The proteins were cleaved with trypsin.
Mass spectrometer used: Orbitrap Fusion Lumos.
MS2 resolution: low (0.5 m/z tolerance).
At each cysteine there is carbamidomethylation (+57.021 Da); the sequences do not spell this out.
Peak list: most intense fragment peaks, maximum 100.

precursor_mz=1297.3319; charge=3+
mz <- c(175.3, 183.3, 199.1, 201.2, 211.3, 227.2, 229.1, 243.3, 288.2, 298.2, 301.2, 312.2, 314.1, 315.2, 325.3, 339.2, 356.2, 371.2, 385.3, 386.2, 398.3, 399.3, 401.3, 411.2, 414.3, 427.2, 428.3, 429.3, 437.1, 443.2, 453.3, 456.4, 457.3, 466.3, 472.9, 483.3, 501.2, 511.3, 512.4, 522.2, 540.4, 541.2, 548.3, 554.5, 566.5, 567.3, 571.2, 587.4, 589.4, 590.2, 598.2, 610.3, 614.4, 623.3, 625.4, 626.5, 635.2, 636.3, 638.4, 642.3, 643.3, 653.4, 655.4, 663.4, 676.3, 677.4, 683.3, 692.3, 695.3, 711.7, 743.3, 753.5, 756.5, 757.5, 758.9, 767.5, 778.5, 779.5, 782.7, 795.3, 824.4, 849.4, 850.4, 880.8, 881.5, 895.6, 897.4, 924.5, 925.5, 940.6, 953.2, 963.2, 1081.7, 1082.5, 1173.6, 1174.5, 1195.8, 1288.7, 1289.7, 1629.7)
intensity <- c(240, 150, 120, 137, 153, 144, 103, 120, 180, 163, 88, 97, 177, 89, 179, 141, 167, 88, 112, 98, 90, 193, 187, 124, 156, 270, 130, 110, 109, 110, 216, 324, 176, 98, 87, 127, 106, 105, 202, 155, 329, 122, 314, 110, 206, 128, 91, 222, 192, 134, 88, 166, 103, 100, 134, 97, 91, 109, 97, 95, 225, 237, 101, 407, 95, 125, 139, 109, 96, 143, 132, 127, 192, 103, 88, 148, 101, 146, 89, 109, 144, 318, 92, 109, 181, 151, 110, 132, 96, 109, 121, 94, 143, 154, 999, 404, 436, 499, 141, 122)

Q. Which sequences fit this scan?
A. LPLSEIGGGADANPIQNLSGADGIVEIDPNIADDFIIR
Probability correct: 0.99

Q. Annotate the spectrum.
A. 175.3 (y1); 183.3 (a2); 201.2 (y3(2+)); 211.3 (b2); 288.2 (y2); 401.3 (y3); 411.2 (b4); 512.4 (a5); 540.4 (b5); 541.2 (b5 13C); 548.3 (y4); 587.4 (y10(2+)); 653.4 (b6); 663.4 (y5); 767.5 (b8); 778.5 (y6); 849.4 (y7); 850.4 (y7 13C); 895.6 (b10); 924.5 (b19(2+)); 953.2 (b20(2+)); 1081.7 (b12); 1173.6 (y10); 1174.5 (y10 13C); 1195.8 (b13); 1288.7 (y11); 1289.7 (y11 13C)

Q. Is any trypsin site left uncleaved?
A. Count: 0.

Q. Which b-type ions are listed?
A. b2, b4, b5, b6, b8, b10, b12, b13, b19 and b20.

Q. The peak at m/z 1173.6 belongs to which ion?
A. Ion: y10. m/z: 1173.6. Corresponds to the last 10 residues (PNIADDFIIR), charge 1+.